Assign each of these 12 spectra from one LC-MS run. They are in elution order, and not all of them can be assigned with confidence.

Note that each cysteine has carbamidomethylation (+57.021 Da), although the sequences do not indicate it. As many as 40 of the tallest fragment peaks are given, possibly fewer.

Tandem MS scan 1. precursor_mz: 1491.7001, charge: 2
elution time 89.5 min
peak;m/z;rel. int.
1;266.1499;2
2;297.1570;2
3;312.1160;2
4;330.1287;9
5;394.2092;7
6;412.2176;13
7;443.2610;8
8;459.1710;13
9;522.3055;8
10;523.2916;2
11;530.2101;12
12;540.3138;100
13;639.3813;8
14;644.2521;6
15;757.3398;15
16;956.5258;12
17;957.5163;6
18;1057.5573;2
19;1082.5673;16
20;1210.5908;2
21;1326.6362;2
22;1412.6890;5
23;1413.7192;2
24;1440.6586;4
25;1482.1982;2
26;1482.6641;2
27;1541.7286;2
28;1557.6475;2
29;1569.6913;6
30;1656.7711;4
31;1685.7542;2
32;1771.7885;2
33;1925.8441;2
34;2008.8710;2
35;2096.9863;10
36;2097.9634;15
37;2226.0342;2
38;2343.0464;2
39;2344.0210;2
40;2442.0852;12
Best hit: (carb)-SEAEANLKPLDDDEPEETPGYVPPAQK
Confidence: 35%
Precursor neutral mass: 2981.386 Da
Assignments:
  443.2610 y4
  540.3138 y5
  639.3813 y6
  956.5258 y9
  1057.5573 y10
  1412.6890 y13
  1541.7286 y14
  1656.7711 y15
  1771.7885 y16
  2096.9863 y19
  1326.6362 b12
  1925.8441 b17
  2344.0210 b21
  523.2916 y5-NH3
  2008.8710 b18-H2O
  1482.6641 parent-H2O^2
  266.1499 internal-PPA
  297.1570 internal-PAQ
  312.1160 internal-EAE-H2O
  330.1287 internal-EAE
  394.2092 internal-PPAQ
  459.1710 internal-LDDD

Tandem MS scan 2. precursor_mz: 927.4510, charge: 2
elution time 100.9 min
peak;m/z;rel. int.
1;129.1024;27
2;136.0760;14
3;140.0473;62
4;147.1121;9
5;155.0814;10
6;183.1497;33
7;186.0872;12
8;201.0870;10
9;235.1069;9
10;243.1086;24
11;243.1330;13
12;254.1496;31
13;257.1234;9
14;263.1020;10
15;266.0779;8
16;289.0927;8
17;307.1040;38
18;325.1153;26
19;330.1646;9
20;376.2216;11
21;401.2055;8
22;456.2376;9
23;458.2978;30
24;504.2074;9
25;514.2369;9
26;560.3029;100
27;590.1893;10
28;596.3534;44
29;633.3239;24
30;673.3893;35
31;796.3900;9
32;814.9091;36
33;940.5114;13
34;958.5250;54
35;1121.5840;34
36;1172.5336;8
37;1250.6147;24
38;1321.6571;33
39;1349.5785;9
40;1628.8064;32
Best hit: ASLEMAEYGLDLPSTQK via the M+1 peak
Confidence: 99%
Backbone bonds with an ion: 9 of 16 | From protein: Calponin-homology (CH) domain-containing protein (NEMVEDRAFT_v1g211305, A7SF38) | Protein's organism: Nematostella vectensis | Precursor neutral mass: 1852.887 Da (M+1 peak) | Residues the ladder does not order: A1-E4, G9-D11, P13-S14, T15-Q16
Assignments:
  147.1121 y1
  376.2216 y3
  560.3029 y5
  673.3893 y6
  958.5250 y9
  1121.5840 y10
  1250.6147 y11
  1321.6571 y12
  401.2055 b4
  129.1024 y1-H2O
  940.5114 y9-H2O
  254.1496 b3-H2O
  514.2369 b5-H2O
  201.0870 internal-AE
  243.1330 internal-LE
  330.1646 internal-SLE
  136.0760 imm(Y)

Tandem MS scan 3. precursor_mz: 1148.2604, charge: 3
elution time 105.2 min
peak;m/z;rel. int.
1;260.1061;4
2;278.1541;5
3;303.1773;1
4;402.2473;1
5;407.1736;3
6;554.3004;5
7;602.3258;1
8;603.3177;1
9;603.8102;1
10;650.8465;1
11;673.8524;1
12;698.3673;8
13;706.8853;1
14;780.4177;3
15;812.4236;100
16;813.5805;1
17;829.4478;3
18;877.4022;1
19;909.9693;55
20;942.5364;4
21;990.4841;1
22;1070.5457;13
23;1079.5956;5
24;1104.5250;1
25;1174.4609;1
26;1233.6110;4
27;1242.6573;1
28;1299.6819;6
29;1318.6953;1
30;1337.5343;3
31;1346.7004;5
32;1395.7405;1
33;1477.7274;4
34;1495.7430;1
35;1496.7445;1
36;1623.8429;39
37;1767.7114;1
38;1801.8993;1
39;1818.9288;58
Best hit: unknown
Precursor neutral mass: 3441.759 Da

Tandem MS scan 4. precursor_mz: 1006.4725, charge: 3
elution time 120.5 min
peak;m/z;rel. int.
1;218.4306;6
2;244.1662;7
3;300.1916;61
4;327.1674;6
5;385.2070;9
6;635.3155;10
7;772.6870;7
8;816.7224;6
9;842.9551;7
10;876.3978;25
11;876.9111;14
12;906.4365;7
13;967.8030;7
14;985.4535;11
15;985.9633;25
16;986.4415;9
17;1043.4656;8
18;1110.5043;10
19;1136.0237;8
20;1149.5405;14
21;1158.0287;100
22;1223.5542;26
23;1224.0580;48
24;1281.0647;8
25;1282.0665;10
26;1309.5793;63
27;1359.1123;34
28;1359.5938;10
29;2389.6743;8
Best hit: SVLVGDMPTFGSENTFEAIDRDELMSR via the M+1 peak
Confidence: 90%
Backbone bonds with an ion: 8 of 26 | From protein: Large ribosomal subunit protein mL37 (NEMVEDRAFT_v1g237130, A7SD45) | Protein's organism: Nematostella vectensis | Precursor neutral mass: 3016.396 Da (M+1 peak) | Residues the ladder does not order: S1-L3, P8-F10, G11-D20, R21-D22, E23-R27
Assignments:
  635.3155 y5
  906.4365 y7
  985.4535 y17^2
  1158.0287 y20^2
  1223.5542 y21^2
  1281.0647 y22^2
  1309.5793 y23^2
  1359.1123 y24^2
  300.1916 b3
  385.2070 internal-LVGD
  985.9633 y17^2+i
  1224.0580 y21^2+i

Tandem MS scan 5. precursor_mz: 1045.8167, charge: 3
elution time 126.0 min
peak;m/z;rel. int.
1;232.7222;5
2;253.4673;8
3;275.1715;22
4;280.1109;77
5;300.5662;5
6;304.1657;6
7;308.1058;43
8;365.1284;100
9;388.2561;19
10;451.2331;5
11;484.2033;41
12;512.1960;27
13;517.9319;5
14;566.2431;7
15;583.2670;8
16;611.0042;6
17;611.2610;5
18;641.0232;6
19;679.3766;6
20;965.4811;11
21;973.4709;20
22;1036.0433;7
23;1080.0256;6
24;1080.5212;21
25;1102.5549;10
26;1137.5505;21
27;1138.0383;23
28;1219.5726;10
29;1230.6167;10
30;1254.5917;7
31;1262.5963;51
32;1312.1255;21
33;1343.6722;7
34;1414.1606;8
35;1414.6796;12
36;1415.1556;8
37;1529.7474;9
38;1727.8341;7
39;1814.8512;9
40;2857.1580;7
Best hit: CFGFVSYDNVMSAQNAIQHMNGFQIGAK via the M+1 peak
Confidence: 99%
Backbone bonds with an ion: 14 of 27 | Precursor neutral mass: 3134.428 Da (M+1 peak) | Residues the ladder does not order: C1-F2, S6-Y7, N9-V10, M11-S12, A13-A16, M20-Q24, G26-K28
Assignments:
  275.1715 y3
  388.2561 y4
  965.4811 y9
  1102.5549 y10
  1230.6167 y11
  1343.6722 y12
  1727.8341 y16
  973.4709 y18^2
  1080.0256 y20^2
  1137.5505 y21^2
  1262.5963 y23^2
  1312.1255 y24^2
  1414.1606 y26^2
  308.1058 b2
  365.1284 b3
  512.1960 b4
  611.2610 b5
  280.1109 a2
  484.2033 a4
  583.2670 a5
  304.1657 internal-GFV
  451.2331 internal-FGFV
  1080.5212 y20^2+i

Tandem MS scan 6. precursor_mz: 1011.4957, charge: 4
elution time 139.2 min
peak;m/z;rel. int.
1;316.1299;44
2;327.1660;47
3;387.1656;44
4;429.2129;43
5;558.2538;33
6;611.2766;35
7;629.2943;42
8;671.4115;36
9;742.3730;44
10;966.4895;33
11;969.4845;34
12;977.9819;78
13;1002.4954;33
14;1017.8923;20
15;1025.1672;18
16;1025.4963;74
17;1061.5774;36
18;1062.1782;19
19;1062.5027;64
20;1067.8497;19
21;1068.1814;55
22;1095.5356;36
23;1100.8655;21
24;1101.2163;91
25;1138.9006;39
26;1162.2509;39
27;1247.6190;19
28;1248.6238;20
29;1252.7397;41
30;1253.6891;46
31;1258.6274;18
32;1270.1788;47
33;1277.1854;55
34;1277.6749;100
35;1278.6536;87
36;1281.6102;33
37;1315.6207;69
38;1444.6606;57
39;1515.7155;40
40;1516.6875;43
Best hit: LEWEALVQAAQ(deam)QIGHGQDLPTQLAEGYESDNDFLKK
Confidence: 25%
Runners-up: LEWEALVQ(deam)AAQQIGHGQDLPTQLAEGYESDNDFLKK - 25%; LEWEALVQAAQQ(deam)IGHGQDLPTQLAEGYESDNDFLKK - 20%; LEWEALVQAAQQIGHGQDLPTQLAEGYESDNDFLKK via the M+1 peak - 15%
From protein: Multifunctional methyltransferase subunit TRM112-like protein (NEMVEDRAFT_v1g80846, A7RGF4) | Protein's organism: Nematostella vectensis | Precursor neutral mass: 4041.954 Da
Assignments, taking the likeliest candidate:
  966.4895 y8
  1095.5356 y9
  1315.6207 y11
  1444.6606 y12
  1515.7155 y13
  977.9819 y17^2
  1281.6102 y23^2
  1025.4963 y28^3
  1068.1814 y29^3
  1101.2163 y30^3
  1138.9006 y31^3
  429.2129 b3
  558.2538 b4
  629.2943 b5
  742.3730 b6
  611.2766 b5-H2O
  316.1299 internal-EW
  327.1660 internal-PTQ
  387.1656 internal-WEA

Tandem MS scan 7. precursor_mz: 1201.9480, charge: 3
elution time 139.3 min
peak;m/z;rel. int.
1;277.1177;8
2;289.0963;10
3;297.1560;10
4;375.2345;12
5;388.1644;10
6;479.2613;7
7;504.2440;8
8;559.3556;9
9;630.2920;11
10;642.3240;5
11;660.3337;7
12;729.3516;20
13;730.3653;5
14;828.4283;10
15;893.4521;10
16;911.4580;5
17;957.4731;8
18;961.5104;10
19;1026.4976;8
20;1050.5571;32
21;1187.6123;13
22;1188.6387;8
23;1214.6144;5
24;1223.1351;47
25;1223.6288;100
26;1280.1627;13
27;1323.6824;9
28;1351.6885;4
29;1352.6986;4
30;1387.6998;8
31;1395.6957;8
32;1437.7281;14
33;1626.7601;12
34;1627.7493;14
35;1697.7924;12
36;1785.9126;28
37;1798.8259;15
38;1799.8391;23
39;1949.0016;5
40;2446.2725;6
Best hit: GACVLEVVESIPQ(deam)GLTYPSSEVVHPSIYSGWLK via the M+1 peak
Confidence: 50%
Runners-up: GACVLEVVESIPQGLTYPSSEVVHPSIYSGWLK via the M+2 peak - 40%
From protein: PLD phosphodiesterase domain-containing protein (NEMVEDRAFT_v1g96298, A7RWQ4) | Protein's organism: Nematostella vectensis | Precursor neutral mass: 3602.822 Da (M+1 peak)
Assignments, taking the likeliest candidate:
  1050.5571 y9
  1187.6123 y10
  1785.9126 y16
  893.4521 y16^2
  1949.0016 y17
  2446.2725 y22
  1223.6288 y22^2
  1280.1627 y23^2
  1323.6824 y24^2
  1437.7281 y26^2
  289.0963 b3
  388.1644 b4
  630.2920 b6
  729.3516 b7
  828.4283 b8
  957.4731 b9
  1214.6144 y22-H2O^2
  1026.4976 b10-H2O

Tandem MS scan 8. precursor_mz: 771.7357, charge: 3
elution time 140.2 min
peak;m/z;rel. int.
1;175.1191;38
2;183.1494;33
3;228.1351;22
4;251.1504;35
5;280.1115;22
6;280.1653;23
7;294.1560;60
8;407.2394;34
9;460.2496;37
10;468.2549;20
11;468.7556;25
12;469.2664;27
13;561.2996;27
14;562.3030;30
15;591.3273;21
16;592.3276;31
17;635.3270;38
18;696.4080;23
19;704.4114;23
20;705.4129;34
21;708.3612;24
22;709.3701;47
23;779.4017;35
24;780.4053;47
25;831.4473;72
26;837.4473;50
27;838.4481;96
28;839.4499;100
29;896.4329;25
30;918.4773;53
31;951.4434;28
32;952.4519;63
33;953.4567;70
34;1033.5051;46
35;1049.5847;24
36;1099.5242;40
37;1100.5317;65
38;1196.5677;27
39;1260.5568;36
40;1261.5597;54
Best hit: QINIINLASFYDSPVFQANR via the M+3 peak
Confidence: 90%
Backbone bonds with an ion: 7 of 19 | From protein: DNA replication licensing factor MCM2 (NEMVEDRAFT_v1g191344, A7SMI2) | Protein's organism: Nematostella vectensis | Precursor neutral mass: 2312.185 Da (M+3 peak) | Residues the ladder does not order: Q1-N6, L7-F10, P14-V15, F16-N19
Assignments:
  175.1191 y1
  635.3270 y5
  831.4473 y7
  918.4773 y8
  1033.5051 y9
  1196.5677 y10
  696.4080 b6

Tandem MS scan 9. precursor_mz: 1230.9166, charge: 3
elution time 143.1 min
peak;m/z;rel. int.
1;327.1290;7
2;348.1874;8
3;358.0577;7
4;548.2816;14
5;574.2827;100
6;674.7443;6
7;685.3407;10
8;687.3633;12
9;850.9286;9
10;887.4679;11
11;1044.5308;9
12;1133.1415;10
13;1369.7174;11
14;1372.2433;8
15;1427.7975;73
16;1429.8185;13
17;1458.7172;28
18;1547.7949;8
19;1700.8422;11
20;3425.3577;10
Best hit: ASLSVYNNNWSNIYDFTPAAGETTWSLLPENSK via the M+1 peak
Confidence: 35%
Runners-up: ASLSVYNN(deam)NWSNIYDFTPAAGETTWSLLPENSK - 5%; ASLSVYNNNWSN(deam)IYDFTPAAGETTWSLLPENSK - 5%; ASLSVYN(deam)NNWSNIYDFTPAAGETTWSLLPENSK - 5%
Precursor neutral mass: 3689.728 Da (M+1 peak)
Assignments, taking the likeliest candidate:
  348.1874 y3
  574.2827 y5
  687.3633 y6
  887.4679 y8
  1700.8422 y16
  850.9286 y16^2

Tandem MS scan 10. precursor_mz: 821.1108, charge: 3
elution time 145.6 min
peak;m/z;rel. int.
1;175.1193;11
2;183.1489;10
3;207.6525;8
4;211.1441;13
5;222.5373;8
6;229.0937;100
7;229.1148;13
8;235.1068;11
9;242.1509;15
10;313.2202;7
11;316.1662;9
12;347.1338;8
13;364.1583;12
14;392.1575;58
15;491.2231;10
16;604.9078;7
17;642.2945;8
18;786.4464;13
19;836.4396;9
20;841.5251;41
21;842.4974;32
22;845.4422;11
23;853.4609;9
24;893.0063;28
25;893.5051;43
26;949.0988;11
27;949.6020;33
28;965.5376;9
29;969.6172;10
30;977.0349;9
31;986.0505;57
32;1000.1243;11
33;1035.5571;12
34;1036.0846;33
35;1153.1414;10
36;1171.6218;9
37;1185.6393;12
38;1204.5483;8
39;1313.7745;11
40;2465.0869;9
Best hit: (carb)-NAYVWTLQEGTWKPMLVILR
Confidence: 35%
Precursor neutral mass: 2460.311 Da
Assignments:
  175.1193 y1
  841.5251 y7
  969.6172 y8
  1313.7745 y11
  842.4974 y14^2
  893.0063 y15^2
  986.0505 y16^2
  229.0937 b2
  392.1575 b3
  491.2231 b4
  977.0349 y16-H2O^2
  364.1583 a3
  235.1068 internal-AY
  242.1509 internal-LQ
  893.5051 y15^2+i

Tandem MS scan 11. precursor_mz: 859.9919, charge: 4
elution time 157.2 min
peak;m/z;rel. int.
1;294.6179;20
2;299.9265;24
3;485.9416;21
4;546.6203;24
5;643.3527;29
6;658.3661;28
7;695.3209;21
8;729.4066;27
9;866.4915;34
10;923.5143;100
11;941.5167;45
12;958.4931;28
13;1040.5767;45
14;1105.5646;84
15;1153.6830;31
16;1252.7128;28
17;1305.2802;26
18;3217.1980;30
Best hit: IIKHSFEIIHLLTGENPLQVLVNAIINSGPR via the M+1 peak
Confidence: 60%
Precursor neutral mass: 3435.938 Da (M+1 peak)
Assignments:
  643.3527 y6
  941.5167 y9
  1040.5767 y10
  866.4915 b15^2
  923.5143 b16^2

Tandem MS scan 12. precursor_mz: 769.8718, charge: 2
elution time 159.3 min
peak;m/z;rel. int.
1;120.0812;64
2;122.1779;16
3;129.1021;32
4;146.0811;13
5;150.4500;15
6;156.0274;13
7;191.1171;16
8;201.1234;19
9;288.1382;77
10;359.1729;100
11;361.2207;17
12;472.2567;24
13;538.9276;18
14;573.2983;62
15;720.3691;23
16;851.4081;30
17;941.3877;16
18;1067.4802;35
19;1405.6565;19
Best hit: (carb)-IMALSEMFPDSVR
Confidence: 90%
Mass error: +1.4 ppm | Backbone bonds with an ion: 7 of 12 | From protein: Mitochondrial import receptor subunit TOM22 homolog (NEMVEDRAFT_v1g126388, A7SPU1) | Protein's organism: Nematostella vectensis | Precursor neutral mass: 1537.729 Da | Residues the ladder does not order: I1-M2, S5-E6, P9-D10, S11-R13
Assignments:
  361.2207 y3
  573.2983 y5
  720.3691 y6
  851.4081 y7
  1067.4802 y9
  288.1382 b2
  359.1729 b3
  472.2567 b4
  129.1021 a1
  201.1234 internal-LS
  120.0812 imm(F)

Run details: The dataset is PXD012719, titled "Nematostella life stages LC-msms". Origin (species): Nematostella vectensis. Proteins were subjected to digestion with trypsin. Fragmentation: HCD; instrument: Q Exactive.